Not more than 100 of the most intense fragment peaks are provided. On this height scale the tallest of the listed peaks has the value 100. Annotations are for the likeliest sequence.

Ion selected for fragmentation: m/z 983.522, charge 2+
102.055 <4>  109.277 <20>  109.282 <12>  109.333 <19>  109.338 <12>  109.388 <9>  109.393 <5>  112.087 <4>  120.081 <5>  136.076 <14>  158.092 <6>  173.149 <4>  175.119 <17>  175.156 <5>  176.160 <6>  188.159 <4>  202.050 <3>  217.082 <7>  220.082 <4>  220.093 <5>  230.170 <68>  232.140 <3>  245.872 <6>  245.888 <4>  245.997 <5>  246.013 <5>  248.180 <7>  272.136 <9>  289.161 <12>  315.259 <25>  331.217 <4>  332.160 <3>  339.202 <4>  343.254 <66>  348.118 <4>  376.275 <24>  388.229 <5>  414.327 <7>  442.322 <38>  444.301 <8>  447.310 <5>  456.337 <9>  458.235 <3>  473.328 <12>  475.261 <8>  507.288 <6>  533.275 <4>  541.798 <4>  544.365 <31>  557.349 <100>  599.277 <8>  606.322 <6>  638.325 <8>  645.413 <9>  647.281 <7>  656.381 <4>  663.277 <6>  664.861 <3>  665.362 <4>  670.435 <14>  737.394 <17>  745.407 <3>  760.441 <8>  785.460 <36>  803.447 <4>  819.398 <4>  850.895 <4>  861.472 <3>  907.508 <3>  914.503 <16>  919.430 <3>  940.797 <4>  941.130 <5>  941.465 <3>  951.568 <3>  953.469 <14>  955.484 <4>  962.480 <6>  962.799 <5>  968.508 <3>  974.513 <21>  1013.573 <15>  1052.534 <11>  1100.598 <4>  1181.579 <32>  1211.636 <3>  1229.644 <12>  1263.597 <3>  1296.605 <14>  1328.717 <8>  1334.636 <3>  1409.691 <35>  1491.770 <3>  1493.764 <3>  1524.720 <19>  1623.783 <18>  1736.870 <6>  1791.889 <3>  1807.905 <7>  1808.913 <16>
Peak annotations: 175.119 is y1 +R | 232.140 is y2 +G | 289.161 is y3 +G | 388.229 is y4 +V | 475.261 is y5 +S | 638.325 is y6 +Y | 737.394 is y7 +V | 953.469 is y9 +SE | 1052.534 is y10 +V | 1181.579 is y11 +E | 1296.605 is y12 +D | 1409.691 is y13 +I | 1524.720 is y14 +D | 1623.783 is y15 +V | 343.254 is b1 +(tmt)-L | 442.322 is b2 +V | 557.349 is b3 +D | 670.435 is b4 +I | 785.460 is b5 +D | 914.503 is b6 +E | 1013.573 is b7 +V | 1100.598 is b8 +S | 1229.644 is b9 +E | 1328.717 is b10 +V | 1491.770 is b11 +Y | 158.092 is y1-NH3 | 272.136 is y3-NH3 | 458.235 is y5-NH3 | 1211.636 is b9-H2O | 315.259 is a1 | 414.327 is a2 | 974.513 is precursor-H2O(2+) | 217.082 is SE internal | 102.055 is E immonium | 112.087 is R-NH3 immonium | 136.076 is Y immonium | 230.170 is whole tag
Putative peptide: (tmt)-LVDIDEVSEVYSVGGR
ID confidence: 0.99
Mods: a TMT 6/10/11-plex tag on the N-terminus
Formula: C83[13C]4H141N20[15N]O30
Calculated mass: 1965.0258 Da
Intensity explained: 63%
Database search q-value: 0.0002
Protein: Lrp/AsnC family transcriptional regulator (DQK91_05615, A0A6P1ZI76)
Residues whose order the peaks leave open: none

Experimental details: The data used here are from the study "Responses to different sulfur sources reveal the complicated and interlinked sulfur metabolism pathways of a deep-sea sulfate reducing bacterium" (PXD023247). This sample is of Oceanidesulfovibrio marinus origin. Protease: trypsin. MS/MS on Q Exactive Plus, fragmentation by HCD.